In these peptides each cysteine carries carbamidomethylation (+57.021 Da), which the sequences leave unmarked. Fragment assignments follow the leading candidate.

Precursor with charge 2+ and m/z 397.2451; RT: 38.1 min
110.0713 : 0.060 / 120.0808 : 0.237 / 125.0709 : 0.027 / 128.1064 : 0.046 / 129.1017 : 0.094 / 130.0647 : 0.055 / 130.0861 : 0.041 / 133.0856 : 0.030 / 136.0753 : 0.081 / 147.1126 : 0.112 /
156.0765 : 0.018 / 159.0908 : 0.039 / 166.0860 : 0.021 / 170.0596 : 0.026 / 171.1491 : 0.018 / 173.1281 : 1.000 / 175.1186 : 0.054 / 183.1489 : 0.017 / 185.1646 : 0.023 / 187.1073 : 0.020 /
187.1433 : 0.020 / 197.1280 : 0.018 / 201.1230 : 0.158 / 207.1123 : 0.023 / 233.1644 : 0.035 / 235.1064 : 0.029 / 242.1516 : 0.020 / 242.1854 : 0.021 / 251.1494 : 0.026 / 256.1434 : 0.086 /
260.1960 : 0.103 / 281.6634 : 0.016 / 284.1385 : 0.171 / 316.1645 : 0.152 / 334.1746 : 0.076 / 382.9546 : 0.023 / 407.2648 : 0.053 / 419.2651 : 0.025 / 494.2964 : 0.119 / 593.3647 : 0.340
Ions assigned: [(147.1126, "y1"), (260.1960, "y2"), (407.2648, "y3"), (494.2964, "y4"), (593.3647, "y5"), (201.1230, "b2"), (129.1017, "y1-18"), (130.0861, "y1-17"), (242.1854, "y2-18"), (173.1281, "a2"), (187.1073, "VS internal"), (207.1123, "SF-28 internal"), (235.1064, "SF internal"), (316.1645, "VSF-18 internal"), (334.1746, "VSF internal"), (120.0808, "imm F")]
Putative IDs:
- SIVSFLK	0.98
Monoisotopic mass: 792.4745 Da
Bond coverage: 5 of 6
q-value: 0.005
Neutral mass: 792.476 Da

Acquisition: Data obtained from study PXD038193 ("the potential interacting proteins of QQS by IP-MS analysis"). The biological material was derived from Arabidopsis thaliana. Experimental condition: material: anthers; time: flower stage 12-15; genotype: QQS overexpression (35S:QQS-Flag); extract: anti-FLAG immunoprecipitation. Digested with trypsin. Fragmentation by HCD; spectra measured on LTQ.